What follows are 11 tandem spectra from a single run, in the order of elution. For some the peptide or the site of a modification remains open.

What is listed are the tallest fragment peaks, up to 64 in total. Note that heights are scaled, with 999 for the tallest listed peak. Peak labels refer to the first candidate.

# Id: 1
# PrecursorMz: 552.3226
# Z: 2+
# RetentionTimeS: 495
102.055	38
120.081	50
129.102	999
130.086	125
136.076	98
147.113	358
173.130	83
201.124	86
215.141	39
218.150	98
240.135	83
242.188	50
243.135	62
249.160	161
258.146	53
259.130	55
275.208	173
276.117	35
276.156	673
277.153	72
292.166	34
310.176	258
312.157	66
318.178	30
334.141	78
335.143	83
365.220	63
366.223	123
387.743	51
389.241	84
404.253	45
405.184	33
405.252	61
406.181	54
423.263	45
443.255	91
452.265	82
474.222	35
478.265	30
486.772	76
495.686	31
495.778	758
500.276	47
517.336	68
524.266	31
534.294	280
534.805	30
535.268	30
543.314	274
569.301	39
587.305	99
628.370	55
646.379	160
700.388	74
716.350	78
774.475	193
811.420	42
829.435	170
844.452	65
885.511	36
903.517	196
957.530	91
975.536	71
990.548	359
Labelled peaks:
147.113: y1 +K
275.208: y2 +K
404.253: y3 +E
517.336: y4 +L
646.379: y5 +E
774.475: y6 +K
387.743: y6^2
903.517: y7 +E
452.265: y7^2
990.548: y8 +S
495.778: y8^2
201.124: b2 +IS
587.305: b5 +EKE
700.388: b6 +L
829.435: b7 +E
957.530: b8 +K
129.102: y1-H2O
130.086: y1-NH3
628.370: y5-H2O
885.511: y7-H2O
443.255: y7-H2O^2
486.772: y8-H2O^2
312.157: b3-H2O
569.301: b5-H2O
811.420: b7-H2O
173.130: a2
543.314: precursor-H2O^2
215.141: internal-EL-CO
240.135: internal-EK-H2O
243.135: internal-EL
258.146: internal-EK
474.222: internal-SEKE
500.276: internal-EKEL
102.055: imm(E)
Best candidate: ISEKELEKK (firm, 99%)
Mods: none
Calculated mass: 1102.6234 Da
Precursor mass error: +6.6 ppm
Share of listed intensity explained: 64%
Bonds covered: 8 of 8
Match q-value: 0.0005
From protein: Replication protein A (rpa, Q6LYF9)
Location: 14-22

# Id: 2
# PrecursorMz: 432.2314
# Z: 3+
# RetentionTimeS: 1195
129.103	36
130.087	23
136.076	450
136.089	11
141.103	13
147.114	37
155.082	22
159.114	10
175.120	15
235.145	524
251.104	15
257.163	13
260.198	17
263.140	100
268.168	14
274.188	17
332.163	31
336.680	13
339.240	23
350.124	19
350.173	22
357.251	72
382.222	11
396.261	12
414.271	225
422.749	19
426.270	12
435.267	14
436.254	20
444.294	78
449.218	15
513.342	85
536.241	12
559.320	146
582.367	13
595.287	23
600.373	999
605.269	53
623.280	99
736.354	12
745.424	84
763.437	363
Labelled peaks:
175.120: y1 +R
274.188: y2 +V
444.294: y4 +GL
559.320: y5 +D
449.218: b3 +RYE
536.241: b4 +S
623.280: b5 +S
736.354: b6 +I
257.163: y2-NH3
605.269: b5-H2O
595.287: a5
136.076: imm(Y)
Best candidate: RYESSIDGLVR (firm, 99%)
Mods: none
Calculated mass: 1293.6677 Da
Precursor mass error: +3.6 ppm
Share of listed intensity explained: 25%
Bonds covered: 7 of 10
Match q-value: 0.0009
From protein: 5-formaminoimidazole-4-carboxamide-1-(beta)-D-ribofuranosyl 5'-monophosphate synthetase (purP, Q6LXH8)
Location: 228-238
Probably co-isolated: VYSVGPLK [z=2] - y1 147.114, y2 260.198, b2 263.140, b3 350.173, y3 357.251, y4 414.271, y5 513.342, y6 600.373, y7 763.437

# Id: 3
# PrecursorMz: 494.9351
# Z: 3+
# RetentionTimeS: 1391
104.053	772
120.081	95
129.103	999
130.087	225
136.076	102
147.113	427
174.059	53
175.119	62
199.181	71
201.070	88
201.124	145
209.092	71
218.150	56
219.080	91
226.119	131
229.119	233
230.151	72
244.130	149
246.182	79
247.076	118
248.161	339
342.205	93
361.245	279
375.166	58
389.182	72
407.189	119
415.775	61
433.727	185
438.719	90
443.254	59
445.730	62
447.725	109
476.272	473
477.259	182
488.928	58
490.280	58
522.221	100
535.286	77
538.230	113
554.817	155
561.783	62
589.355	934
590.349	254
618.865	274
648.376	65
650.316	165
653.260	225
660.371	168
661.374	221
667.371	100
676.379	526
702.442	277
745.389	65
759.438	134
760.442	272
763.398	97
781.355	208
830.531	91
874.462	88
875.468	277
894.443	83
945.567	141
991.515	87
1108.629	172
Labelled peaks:
147.113: y1 +K
248.161: y2 +T
361.245: y3 +L
476.272: y4 +D
589.355: y5 +I
702.442: y6 +I
830.531: y7 +K
415.775: y7^2
945.567: y8 +D
1108.629: y9 +Y
554.817: y9^2
618.865: y10^2 +K
676.379: y11^2 +D
247.076: b2 +MD
375.166: b3 +K
538.230: b4 +Y
653.260: b5 +D
781.355: b6 +K
894.443: b7 +I
447.725: b7^2
561.783: b9^2 +ID
129.103: y1-H2O
130.087: y1-NH3
230.151: y2-H2O
667.371: y11-H2O^2
438.719: b7-H2O^2
219.080: a2
488.928: precursor-H2O^3
201.124: internal-ID-CO
229.119: internal-ID
244.130: internal-DK
342.205: internal-IID
443.254: internal-IDLT
522.221: internal-DKYD
535.286: internal-KYDK
104.053: imm(M)
136.076: imm(Y)
Best candidate: MDKYDKIIDLTK (firm, 99%)
Mods: none
Calculated mass: 1481.7800 Da
Precursor mass error: +2.4 ppm
Share of listed intensity explained: 72%
Bonds covered: 11 of 11
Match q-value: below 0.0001
From protein: Glycine--tRNA ligase (glyS, Q6M0Q7)
Location: 1-12

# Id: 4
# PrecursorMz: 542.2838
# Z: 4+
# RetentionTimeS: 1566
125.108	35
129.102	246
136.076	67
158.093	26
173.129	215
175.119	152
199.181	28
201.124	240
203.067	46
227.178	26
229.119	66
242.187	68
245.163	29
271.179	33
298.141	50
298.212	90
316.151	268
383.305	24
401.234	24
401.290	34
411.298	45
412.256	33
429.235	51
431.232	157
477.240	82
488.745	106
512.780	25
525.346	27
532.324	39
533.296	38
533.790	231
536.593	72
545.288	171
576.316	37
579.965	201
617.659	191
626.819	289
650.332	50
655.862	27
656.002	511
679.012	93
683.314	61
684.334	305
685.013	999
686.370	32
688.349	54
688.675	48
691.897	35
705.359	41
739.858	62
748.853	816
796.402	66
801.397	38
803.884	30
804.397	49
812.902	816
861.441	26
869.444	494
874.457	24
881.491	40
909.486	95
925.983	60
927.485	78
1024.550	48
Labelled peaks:
175.119: y1 +R
477.240: y5
576.316: y6 +V
705.359: y7 +E
431.232: y8^2 +R
488.745: y9^2 +D
545.288: y10^2 +I
626.819: y11^2 +Y
684.334: y12^2 +D
748.853: y13^2 +E
812.902: y14^2 +K
869.444: y15^2 +L
579.965: y15^3
925.983: y16^2 +I
617.659: y16^3
656.002: y17^3 +D
685.013: y18^3 +S
201.124: b2 +LS
316.151: b3 +D
429.235: b4 +I
158.093: y1-NH3
298.141: b3-H2O
173.129: a2
199.181: internal-IL-CO
203.067: internal-SD
227.178: internal-IL
229.119: internal-DI
242.187: internal-LK
136.076: imm(Y)
Best candidate: LSDILKEDYIDREVGSGTR (tentative, 50%) or LSDLLKEDYIDREVGSGTR (tentative, 50%)
The sequence fits with Ile and with Leu.
Probably co-isolated: RYSFEILR [z=2] - y3 401.290, b5 683.314, b6 796.402, b7 909.486

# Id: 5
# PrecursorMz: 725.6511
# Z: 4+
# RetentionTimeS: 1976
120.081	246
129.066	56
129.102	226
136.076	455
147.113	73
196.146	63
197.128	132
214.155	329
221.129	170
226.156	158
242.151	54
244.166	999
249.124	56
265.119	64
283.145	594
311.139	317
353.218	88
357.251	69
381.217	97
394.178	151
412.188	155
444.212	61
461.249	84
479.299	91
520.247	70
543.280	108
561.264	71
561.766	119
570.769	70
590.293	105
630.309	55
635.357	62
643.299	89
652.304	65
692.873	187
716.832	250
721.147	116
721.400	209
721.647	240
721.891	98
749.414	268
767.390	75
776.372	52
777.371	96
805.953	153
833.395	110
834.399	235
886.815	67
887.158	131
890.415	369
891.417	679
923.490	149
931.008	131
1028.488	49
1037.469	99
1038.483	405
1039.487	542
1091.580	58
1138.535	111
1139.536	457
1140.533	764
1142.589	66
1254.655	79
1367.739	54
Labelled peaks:
147.113: y1 +K
244.166: y2 +P
357.251: y3 +I
635.357: y11^2
692.873: y12^2 +D
749.414: y13^2 +I
805.953: y14^2 +L
931.008: y16^2 +SY
886.815: y24^3
242.151: b2 +QI
129.102: y1-H2O
226.156: y2-H2O
381.217: b4-NH3
479.299: b5-H2O
923.490: b9-NH3
214.155: a2
721.147: precursor-H2O^4
721.400: precursor-NH3^4
444.212: internal-KEGE
136.076: imm(Y)
721.647: precursor-NH3^4 M+1
721.891: precursor-NH3^4 M+2
Best candidate: QIGVVKEGEVSYLIDENGEKELLIPK (good, 90%)
Mods: none
Calculated mass: 2898.5590 Da
Precursor mass error: +5.6 ppm
Share of listed intensity explained: 36%
Bonds covered: 9 of 25
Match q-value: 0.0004
From protein: Hydrogenase expression/formation protein related (MMP0291, Q6M0H9)
Location: 373-398
Probably co-isolated: FYTFGGWEQSAR [z=2] - b2 311.139, b3 412.188, y4 461.249, y5 590.293, y6 776.372, y7 833.395, y8 890.415, y10 1138.535

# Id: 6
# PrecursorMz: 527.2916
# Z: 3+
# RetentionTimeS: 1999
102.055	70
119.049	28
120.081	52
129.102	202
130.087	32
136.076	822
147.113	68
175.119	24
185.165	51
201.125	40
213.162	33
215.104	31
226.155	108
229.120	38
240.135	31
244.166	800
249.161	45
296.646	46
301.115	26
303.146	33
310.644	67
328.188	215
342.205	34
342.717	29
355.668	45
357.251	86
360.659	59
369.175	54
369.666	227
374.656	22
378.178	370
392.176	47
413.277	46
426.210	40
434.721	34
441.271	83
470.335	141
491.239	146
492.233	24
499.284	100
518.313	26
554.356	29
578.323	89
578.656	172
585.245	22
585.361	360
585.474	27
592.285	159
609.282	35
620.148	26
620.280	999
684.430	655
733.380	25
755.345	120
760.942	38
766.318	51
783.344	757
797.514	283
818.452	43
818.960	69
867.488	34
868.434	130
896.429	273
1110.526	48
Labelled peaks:
147.113: y1 +K
244.166: y2 +P
357.251: y3 +L
470.335: y4 +L
585.361: y5 +D
684.430: y6 +V
342.717: y6^2
797.514: y7 +L
491.239: b4
620.280: b5 +E
310.644: b5^2
783.344: b6 +Y
392.176: b6^2
896.429: b7 +L
1110.526: b9 +VD
129.102: y1-H2O
130.087: y1-NH3
226.155: y2-H2O
303.146: b2-NH3
766.318: b6-NH3
592.285: a5
755.345: a6
868.434: a7
185.165: internal-LV-CO
201.125: internal-DL-CO
213.162: internal-LV
215.104: internal-VD
229.120: internal-DL
301.115: internal-GNE
328.188: internal-LVD
342.205: internal-DLL
441.271: internal-LVDL
102.055: imm(E)
136.076: imm(Y)
Best candidate: YRGNEYLVDLLPK (firm, 99%)
Mods: none
Calculated mass: 1578.8406 Da
Precursor mass error: +7.8 ppm
Share of listed intensity explained: 79%
Bonds covered: 9 of 12
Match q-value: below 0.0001
From protein: Nitrogen regulatory protein P-II (glnB, Q6M151)
Location: 46-58

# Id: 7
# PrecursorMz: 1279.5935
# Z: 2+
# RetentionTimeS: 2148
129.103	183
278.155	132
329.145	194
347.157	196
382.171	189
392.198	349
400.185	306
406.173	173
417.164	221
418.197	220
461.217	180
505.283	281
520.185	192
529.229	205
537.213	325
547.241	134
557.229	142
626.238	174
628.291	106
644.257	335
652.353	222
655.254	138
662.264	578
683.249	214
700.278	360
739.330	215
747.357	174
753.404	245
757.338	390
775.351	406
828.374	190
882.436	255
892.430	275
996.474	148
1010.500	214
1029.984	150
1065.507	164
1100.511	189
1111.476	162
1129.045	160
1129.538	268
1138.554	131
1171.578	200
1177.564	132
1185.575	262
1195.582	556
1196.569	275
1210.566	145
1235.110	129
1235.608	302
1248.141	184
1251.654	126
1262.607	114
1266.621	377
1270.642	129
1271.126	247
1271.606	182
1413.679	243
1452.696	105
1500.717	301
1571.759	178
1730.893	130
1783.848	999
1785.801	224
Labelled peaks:
278.155: y2 +MK
392.198: y3 +N
505.283: y4 +L
652.353: y5 +F
753.404: y6 +T
882.436: y7 +E
1010.500: y8 +Q
1138.554: y9 +Q
1195.582: y10 +G
1266.621: y11 +A
1413.679: y12 +F
1500.717: y13 +S
1571.759: y14 +A
1783.848: y16 +PD
892.430: y16^2
347.157: b4
418.197: b5 +A
547.241: b6 +E
662.264: b7 +D
775.351: b8 +L
129.103: y1-H2O
1177.564: y10-H2O
329.145: b4-H2O
400.185: b5-H2O
529.229: b6-H2O
644.257: b7-H2O
757.338: b8-H2O
747.357: a8
417.164: internal-TAED
Best candidate: SSATAEDLPDASFAGQQETFLNMK (firm, 99%)
Mods: none
Calculated mass: 2557.1642 Da
Precursor mass error: +3.2 ppm
Share of listed intensity explained: 56%
Bonds covered: 18 of 23
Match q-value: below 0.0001
From protein: Phosphoenolpyruvate synthase (ppsA, Q6LY97)
Location: 120-143

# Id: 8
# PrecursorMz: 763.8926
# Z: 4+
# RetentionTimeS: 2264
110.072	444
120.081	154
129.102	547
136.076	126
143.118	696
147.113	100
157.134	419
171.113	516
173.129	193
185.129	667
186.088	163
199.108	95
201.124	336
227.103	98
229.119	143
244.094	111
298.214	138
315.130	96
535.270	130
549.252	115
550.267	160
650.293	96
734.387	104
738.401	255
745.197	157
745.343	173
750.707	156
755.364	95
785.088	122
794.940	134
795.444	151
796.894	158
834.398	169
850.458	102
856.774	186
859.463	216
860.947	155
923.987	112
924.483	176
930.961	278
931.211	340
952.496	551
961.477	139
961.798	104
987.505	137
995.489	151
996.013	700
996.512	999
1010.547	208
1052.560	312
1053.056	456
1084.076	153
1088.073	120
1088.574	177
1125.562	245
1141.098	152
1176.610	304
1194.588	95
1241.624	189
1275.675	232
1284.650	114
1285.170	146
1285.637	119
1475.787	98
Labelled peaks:
147.113: y1 +K
549.252: y5
834.398: y7 +WV
796.894: y14^2
860.947: y15^2 +K
1010.547: y18^2 +ISV
1084.076: y19^2 +F
1141.098: y20^2 +N
1176.610: y21^2 +A
1284.650: y23^2 +SE
856.774: y23^3
961.477: y26^3 +ANE
171.113: b2 +AV
129.102: y1-H2O
1194.588: b22-NH3^2
143.118: a2
315.130: internal-ANE
120.081: imm(F)
Best candidate: AVANESEANFISVKGPEIFSKWVGESEK (good, 90%)
Mods: none
Calculated mass: 3051.5189 Da
Precursor mass error: +7.3 ppm
Share of listed intensity explained: 28%
Bonds covered: 11 of 27
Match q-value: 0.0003
From protein: CDC48 cell division cycle protein family member (MMP0176, Q6M0U2)
Location: 560-587
Probably co-isolated: LALSGEEITVVNAEKAIMTGNK [z=3] - b2 185.129, b3 298.214, y5 550.267, y7 734.387, y12 1275.675, y14 1475.787

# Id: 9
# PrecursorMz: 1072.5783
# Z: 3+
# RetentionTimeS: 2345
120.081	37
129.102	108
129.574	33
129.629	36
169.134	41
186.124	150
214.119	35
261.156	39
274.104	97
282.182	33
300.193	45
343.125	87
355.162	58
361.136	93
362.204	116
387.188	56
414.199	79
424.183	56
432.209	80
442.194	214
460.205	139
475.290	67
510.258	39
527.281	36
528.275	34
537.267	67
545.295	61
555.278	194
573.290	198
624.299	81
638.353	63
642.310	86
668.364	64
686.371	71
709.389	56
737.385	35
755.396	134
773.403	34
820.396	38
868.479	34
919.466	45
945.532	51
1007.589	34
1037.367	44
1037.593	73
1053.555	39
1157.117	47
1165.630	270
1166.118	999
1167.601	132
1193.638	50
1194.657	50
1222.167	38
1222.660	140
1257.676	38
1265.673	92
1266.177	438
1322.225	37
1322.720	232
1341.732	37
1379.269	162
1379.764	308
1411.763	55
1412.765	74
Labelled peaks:
261.156: y3 +GGK
362.204: y4 +T
475.290: y5 +I
638.353: y6 +Y
709.389: y7 +A
1007.589: y10 +GKL
1411.763: y14
1222.167: y24^2
1265.673: y25^2 +S
1322.225: y26^2 +I
274.104: b3 +TGD
361.136: b4 +S
460.205: b5 +V
573.290: b6 +L
686.371: b7 +I
773.403: b8 +S
129.102: y1-H2O
186.124: y2-H2O
1322.720: y13-H2O
343.125: b4-H2O
442.194: b5-H2O
555.278: b6-H2O
668.364: b7-H2O
755.396: b8-H2O
868.479: b9-H2O
432.209: a5
545.295: a6
282.182: internal-SVL-H2O
300.193: internal-SVL
355.162: internal-PEQ
120.081: imm(F)
1412.765: y14 M+1
Best candidate: TGDSVLISIPEQSIAGHVAFGEGKLAYITGGK (good, 90%)
Mods: none
Calculated mass: 3214.6874 Da
Precursor mass error: +8.0 ppm
Share of listed intensity explained: 44%
Bonds covered: 13 of 31
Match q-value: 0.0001
From protein: Small ribosomal subunit protein eS4 (rps4e, P62428)
Location: 163-194

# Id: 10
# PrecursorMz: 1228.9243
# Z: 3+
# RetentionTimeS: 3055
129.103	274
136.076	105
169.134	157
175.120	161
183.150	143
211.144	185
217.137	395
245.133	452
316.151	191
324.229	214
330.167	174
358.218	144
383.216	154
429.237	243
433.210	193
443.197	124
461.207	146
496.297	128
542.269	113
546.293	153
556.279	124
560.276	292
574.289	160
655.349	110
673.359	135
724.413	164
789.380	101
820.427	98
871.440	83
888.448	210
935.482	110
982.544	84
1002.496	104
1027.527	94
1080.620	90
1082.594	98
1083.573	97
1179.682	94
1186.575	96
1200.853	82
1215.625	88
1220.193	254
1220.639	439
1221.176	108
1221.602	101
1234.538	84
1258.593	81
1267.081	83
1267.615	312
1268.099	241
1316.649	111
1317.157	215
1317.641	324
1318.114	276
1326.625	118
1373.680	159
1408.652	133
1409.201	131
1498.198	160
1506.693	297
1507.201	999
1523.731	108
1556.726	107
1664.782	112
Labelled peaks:
175.120: y1 +R
383.216: y3 +AH
496.297: y4 +L
724.413: y6 +EV
1002.496: y8 +YD
1408.652: y12
1506.693: y25^2
245.133: b2 +IM
358.218: b3 +I
574.289: b5 +SE
673.359: b6 +V
1498.198: y25-NH3^2
556.279: b5-H2O
655.349: b6-H2O
217.137: a2
546.293: a5
316.151: internal-SEV
330.167: internal-ISE
429.237: internal-ISEV
433.210: internal-PTYA
461.207: internal-MISE
136.076: imm(Y)
1507.201: y25^2 M+1
Best candidate: IMISEVPTYAIENVYFYENTSSMYDEVLAHR (good, 90%)
Mods: none
Calculated mass: 3683.7164 Da
Precursor mass error: +9.4 ppm
Share of listed intensity explained: 44%
Bonds covered: 10 of 30
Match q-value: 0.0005
From protein: DNA-directed RNA polymerase subunit Rpo3 (rpoD, Q6LXM8)
Location: 18-48

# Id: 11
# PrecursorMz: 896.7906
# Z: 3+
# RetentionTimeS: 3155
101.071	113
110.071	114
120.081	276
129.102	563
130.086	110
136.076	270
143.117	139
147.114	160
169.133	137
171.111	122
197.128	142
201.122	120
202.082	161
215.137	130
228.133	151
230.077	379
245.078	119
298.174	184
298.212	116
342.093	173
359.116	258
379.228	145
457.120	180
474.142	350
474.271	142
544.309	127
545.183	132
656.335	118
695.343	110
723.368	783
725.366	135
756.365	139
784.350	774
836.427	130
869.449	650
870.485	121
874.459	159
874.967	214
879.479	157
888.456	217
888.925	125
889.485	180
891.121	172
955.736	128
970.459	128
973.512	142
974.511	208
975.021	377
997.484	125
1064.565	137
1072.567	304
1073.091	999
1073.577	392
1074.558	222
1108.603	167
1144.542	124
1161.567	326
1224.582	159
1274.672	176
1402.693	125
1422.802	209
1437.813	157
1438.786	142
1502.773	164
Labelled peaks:
147.114: y1 +K
723.368: y7
973.512: y9 +HI
1074.558: y10 +T
1161.567: y11 +S
1274.672: y12 +I
874.459: y16^2
230.077: b2 +ND
359.116: b3 +E
474.142: b4 +D
545.183: b5 +A
129.102: y1-H2O
130.086: y1-NH3
1144.542: y11-NH3
342.093: b3-NH3
457.120: b4-NH3
974.511: b18-H2O^2
202.082: a2
891.121: precursor-NH3^3
298.174: internal-PVT
474.271: internal-FVNL
544.309: internal-PVTVF
110.071: imm(H)
120.081: imm(F)
136.076: imm(Y)
874.967: y16^2 M+1
975.021: b18-H2O^2 M+1
Best candidate: NDEDAPVTVFVNLISTHIPYTSAGK (good, 90%)
Mods: none
Calculated mass: 2687.3443 Da
Precursor mass error: +2.1 ppm
Share of listed intensity explained: 46%
Bonds covered: 11 of 24
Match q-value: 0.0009
From protein: Type 2 DNA topoisomerase 6 subunit B (top6B, Q6LYK2)
Location: 561-585

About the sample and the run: The study covers Nitratidesulfovibrio vulgaris str. Hildenborough and Methanococcus maripaludis S2. Sample details: treatment: monoculture; material: whole cells; medium: CCMA medium, anaerobic, 37 °C; time: stationary phase. Peptides were produced with trypsin as the protease. Data were collected with HCD fragmentation on Orbitrap Exploris 480.